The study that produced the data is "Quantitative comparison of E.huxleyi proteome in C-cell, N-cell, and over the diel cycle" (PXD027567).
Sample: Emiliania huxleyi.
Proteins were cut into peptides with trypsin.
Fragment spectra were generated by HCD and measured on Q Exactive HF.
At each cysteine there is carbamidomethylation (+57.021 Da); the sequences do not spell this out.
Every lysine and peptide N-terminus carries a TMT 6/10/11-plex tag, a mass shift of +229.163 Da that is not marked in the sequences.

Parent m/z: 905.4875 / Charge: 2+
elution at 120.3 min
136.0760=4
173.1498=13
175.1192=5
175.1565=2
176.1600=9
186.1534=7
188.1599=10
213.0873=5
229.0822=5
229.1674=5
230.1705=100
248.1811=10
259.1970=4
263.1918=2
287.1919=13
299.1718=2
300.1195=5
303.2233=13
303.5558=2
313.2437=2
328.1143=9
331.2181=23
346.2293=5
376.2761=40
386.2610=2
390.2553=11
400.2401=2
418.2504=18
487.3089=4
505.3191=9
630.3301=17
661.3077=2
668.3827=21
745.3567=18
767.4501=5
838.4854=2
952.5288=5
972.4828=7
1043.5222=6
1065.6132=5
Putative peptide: TSPDDLNAVYEK
Assignment confidence: high
Mods: only the fixed ones | Chemical formula: C74[13C]8H130N16[15N]2O27 | Matched intensity: 77% | Source protein: Acetyl-CoA carboxylase (ACC-2, R1DJU8) | Taxon: Emiliania huxleyi | Termini: one end was not made by the enzyme | Residues the ladder does not order: P3-D4
Annotated peaks: 230.17 cleaved tag, 376.28 y1, 331.22 b1, 668.38 y3, 745.36 b5, 418.25 b2, 630.33 b4, 303.22 a1, 390.26 a2, 328.11 int PDD, 505.32 y2, 972.48 b7, 1043.52 b8, 952.53 y6, 300.12 int SPD, 1065.61 y7, 767.45 y4, 213.09 int PD, 487.31 a3, 136.08 immonium Y, 400.24 b2-H2O, 838.49 y5, 299.17 int LNA